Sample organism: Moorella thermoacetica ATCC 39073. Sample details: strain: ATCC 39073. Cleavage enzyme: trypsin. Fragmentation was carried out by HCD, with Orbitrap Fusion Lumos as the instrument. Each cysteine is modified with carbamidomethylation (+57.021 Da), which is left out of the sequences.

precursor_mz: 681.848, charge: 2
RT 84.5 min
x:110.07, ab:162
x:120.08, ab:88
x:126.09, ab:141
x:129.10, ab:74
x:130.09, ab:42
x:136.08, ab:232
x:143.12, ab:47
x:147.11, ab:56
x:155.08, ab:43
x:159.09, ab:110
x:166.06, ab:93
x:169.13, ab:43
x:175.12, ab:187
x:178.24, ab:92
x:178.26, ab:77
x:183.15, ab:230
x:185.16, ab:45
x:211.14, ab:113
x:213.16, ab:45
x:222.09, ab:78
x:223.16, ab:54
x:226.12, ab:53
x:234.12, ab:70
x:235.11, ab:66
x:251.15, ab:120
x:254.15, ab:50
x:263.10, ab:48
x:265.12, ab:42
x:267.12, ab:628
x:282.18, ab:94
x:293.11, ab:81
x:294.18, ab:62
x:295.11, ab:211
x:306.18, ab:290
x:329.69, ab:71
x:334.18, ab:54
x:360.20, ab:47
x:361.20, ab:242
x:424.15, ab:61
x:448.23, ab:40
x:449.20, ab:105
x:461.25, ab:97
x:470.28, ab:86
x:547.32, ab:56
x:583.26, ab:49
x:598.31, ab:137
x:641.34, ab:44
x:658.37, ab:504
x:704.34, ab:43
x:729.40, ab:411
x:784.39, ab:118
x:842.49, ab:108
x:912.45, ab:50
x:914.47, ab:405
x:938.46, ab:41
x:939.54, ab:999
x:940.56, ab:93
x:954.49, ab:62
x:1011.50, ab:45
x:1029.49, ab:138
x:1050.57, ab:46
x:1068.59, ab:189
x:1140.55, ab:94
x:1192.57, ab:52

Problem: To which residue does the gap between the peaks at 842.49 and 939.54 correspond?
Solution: The gap equals 97.05 and corresponds to proline (P), which has a residue mass of 97.05.

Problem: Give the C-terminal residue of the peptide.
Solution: Arginine (R).

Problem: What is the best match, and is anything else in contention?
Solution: MYEPIAPISWR
Probability correct: 0.99

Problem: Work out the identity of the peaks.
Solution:
  175.12 y1
  361.20 y2
  448.23 y3
  658.37 y5
  329.69 y5(2+)
  729.40 y6
  842.49 y7
  939.54 y8
  470.28 y8(2+)
  1068.59 y9
  295.11 b2
  424.15 b3
  641.34 y5-17
  1050.57 y9-18
  267.12 a2
  183.15 PI-28 internal
  211.14 PI internal
  265.12 YE-28 internal
  282.18 PIA internal
  293.11 YE internal
  136.08 imm Y
  159.09 imm W
Looks chimeric with: IHDFINYGEGLWHTGQR, 3+, precursor 681.67. Ions: b2 251.15, y3 360.20, y4 461.25, y5 598.31, y6 784.39, y8 954.49, y10 1140.55